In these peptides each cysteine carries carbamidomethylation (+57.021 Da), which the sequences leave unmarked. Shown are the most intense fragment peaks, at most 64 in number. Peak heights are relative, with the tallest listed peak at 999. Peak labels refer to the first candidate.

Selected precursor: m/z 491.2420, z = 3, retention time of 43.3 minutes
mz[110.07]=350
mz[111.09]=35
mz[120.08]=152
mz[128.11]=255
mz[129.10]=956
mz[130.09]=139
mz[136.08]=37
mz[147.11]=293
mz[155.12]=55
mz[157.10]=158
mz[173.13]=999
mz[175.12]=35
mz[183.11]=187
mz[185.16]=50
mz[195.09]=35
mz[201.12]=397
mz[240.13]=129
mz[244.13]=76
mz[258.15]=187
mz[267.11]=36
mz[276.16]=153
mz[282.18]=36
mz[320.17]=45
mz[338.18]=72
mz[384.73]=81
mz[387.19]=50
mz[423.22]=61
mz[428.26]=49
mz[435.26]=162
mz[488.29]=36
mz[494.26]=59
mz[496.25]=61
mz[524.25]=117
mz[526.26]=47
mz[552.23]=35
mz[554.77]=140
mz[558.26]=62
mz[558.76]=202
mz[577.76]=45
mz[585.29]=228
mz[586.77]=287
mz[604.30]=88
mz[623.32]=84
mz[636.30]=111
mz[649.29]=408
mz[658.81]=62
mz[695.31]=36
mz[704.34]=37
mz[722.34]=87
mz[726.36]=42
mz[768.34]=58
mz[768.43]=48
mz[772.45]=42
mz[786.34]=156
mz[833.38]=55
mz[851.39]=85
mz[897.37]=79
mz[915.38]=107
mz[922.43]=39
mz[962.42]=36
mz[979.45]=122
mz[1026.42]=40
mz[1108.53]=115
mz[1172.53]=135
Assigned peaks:
* 173.13 = a2
* 129.10 = y1-H2O
* 649.29 = y5
* 201.12 = b2
* 110.07 = imm H
* 147.11 = y1
* 586.77 = y10++
* 585.29 = y5-CH4SO
* 258.15 = y2-H2O
* 183.11 = b2-H2O
* 157.10 = int(VG)
* 786.34 = y6
* 276.16 = y2
* 554.77 = y10-CH4SO++
* 130.09 = y1-NH3
* 1172.53 = y10
* 1108.53 = y10-CH4SO
* 636.30 = y11++
* 915.38 = y7
* 604.30 = y11-CH4SO++
* 722.34 = y6-CH4SO
* 851.39 = y7-CH4SO
* 897.37 = y7-H2O
* 244.13 = int(VGS)
* 558.26 = y9++
* 768.34 = y6-H2O
* 387.19 = y3-H2O
* 526.26 = y9-CH4SO++
* 577.76 = y10-H2O++
* 282.18 = b3-H2O
* 267.11 = int(EH)
* 552.23 = y4
Best hit: VTVGSIEHPM(ox)EEK - 99%
Calculated mass: 1470.7024 Da; Precursor mass error: +1.2 ppm; Share of listed intensity explained: 73%; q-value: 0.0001; Protein match: Desulfoferrodoxin (GQ588_04810, A0A857DIH4); Protein positions: 62-74; Protein's organism: Dehalobacter restrictus; Observed mass: 1470.704 Da; Order not shown by the fragments: V1-T2, S5-I6, M10-E11

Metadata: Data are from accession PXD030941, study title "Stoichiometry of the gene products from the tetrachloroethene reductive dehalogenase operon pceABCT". The sample material stems from Dehalobacter restrictus. Proteins were digested with trypsin. Instrument: Orbitrap Exploris 480; fragmentation: HCD.